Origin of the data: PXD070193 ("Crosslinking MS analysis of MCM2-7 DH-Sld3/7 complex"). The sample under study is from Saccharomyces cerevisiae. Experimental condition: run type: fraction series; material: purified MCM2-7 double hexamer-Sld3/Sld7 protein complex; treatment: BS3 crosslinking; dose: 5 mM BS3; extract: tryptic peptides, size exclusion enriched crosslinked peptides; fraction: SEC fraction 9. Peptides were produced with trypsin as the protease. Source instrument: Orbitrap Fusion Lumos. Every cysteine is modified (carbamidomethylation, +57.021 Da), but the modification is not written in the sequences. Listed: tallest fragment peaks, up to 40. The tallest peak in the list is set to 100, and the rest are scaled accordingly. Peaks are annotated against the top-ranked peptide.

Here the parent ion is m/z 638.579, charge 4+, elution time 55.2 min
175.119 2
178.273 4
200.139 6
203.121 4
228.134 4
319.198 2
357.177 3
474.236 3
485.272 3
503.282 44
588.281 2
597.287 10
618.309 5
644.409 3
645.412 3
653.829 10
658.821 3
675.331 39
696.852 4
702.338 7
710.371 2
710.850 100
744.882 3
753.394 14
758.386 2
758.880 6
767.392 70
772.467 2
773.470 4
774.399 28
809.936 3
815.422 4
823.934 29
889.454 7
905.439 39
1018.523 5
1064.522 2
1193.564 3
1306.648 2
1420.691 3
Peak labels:
ion	m/z
y3	319.198
y5	503.282
y6	618.309
y7	675.331
y8	774.399
y9	905.439
y10	1018.523
b2	228.134
b3	357.177
b11	1193.564
b11++	597.287
b12	1306.648
b12++	653.829
b13	1420.691
b13++	710.850
b13+++	474.236
b14++	767.392
b15++	823.934
b16++	889.454
y5-H2O	485.272
b11-H2O++	588.281
b13-NH3++	702.338
b14-H2O++	758.386
b14-NH3++	758.880
b15-NH3++	815.422
a2	200.139
Peptide call: NLENGSHLRGDINILMVGDPSTAK
Certainty: 99%
Other possibilities: n/a
Modified residues: none
Elemental formula: C107H179N33O37S
Calculated monoisotopic mass: 2550.2860 Da
Cleavages seen: 12 of 23
Taxon: Saccharomyces cerevisiae
Order not shown by the fragments: N1-L2, N4-D11, P20-S21, T22-K24